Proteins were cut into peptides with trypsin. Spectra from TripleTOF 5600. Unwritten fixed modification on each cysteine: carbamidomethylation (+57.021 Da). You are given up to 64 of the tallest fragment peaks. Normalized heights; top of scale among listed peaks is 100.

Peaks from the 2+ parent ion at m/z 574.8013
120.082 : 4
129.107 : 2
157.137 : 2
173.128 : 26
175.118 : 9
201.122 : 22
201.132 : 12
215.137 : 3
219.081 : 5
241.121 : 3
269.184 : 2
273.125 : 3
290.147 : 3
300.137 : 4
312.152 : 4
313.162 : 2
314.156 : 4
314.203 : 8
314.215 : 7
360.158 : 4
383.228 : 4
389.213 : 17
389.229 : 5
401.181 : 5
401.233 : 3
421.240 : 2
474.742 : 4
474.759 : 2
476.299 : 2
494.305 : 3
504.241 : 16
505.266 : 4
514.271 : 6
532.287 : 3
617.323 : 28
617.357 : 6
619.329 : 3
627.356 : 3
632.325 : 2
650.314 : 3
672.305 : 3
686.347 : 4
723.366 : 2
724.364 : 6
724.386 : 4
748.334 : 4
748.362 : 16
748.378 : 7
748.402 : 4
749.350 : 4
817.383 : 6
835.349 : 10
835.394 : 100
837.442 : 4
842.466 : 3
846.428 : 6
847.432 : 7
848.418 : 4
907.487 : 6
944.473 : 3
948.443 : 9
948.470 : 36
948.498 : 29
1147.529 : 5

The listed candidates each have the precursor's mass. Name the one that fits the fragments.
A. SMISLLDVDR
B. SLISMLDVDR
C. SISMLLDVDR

Selected: B, SLISMLDVDR. Match counts for b and y ions: 7 for A, 13 for B and 9 for C.

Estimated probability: 0.99
Marked peaks: 175.118 (y1), 290.147 (y2), 389.213 (y3), 504.241 (y4), 617.323 (y5), 748.362 (y6), 835.394 (y7), 948.470 (y8), 474.742 (y8(2+)), 201.122 (b2), 314.203 (b3), 401.233 (b4), 532.287 (b5), 817.383 (y7-18), 383.228 (b4-18), 514.271 (b5-18), 627.356 (b6-18), 173.128 (a2), 360.158 (internal MLD)